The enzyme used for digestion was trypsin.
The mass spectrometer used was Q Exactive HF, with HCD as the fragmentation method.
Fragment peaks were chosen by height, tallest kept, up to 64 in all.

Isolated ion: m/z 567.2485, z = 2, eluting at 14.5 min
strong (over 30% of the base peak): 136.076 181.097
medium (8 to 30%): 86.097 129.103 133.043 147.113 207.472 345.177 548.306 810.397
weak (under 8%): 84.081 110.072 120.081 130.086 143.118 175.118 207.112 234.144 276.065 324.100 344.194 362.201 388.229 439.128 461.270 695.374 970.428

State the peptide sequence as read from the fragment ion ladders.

The precursor m/z of 567.2485 at charge 2+ translates to a neutral mass of 1132.482 Da.

With water plus a proton (19.018) as the starting point, the y ladder from the C-terminus reads:
y1 147.113: +128.095 = K
y2 234.144: +87.031 = S
y3 362.201: +128.057 = Q
y4 461.270: +99.069 = V
y5 548.306: +87.036 = S
y6 695.374: +147.068 = F
y7 810.397: +115.023 = D
y8 970.428: +160.031 = C(+57.02)
Last y -> MH+ (whole peptide): 163.06 = Y

Beginning at a proton (1.007), read the b ions from the N-terminus:
b2 324.100: +323.093 = a mass that would fit C(+57.02) + Y
b3 439.128: +115.028 = D

Answer: the peptide is YC[Carbamidomethyl]DFSVQSK, with calculated mass 1132.486 Da.

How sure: secure
Interpreted peaks: Imm-K-NH3 = 84.081 | Imm-F = 120.081 | y1-H2O = 129.103 | y1-NH3 = 130.086 | Imm-C(cam) = 133.043 | Imm-Y = 136.076 | y1 = 147.113 | y2 = 234.144 | int. C[Carbamidomethyl]D = 276.065 | b2 = 324.100 | y3-H2O = 344.194 | y3-NH3 = 345.177 | y3 = 362.201 | b3 = 439.128 | y4 = 461.270 | y5 = 548.306 | y6 = 695.374 | y7 = 810.397 | y8 = 970.428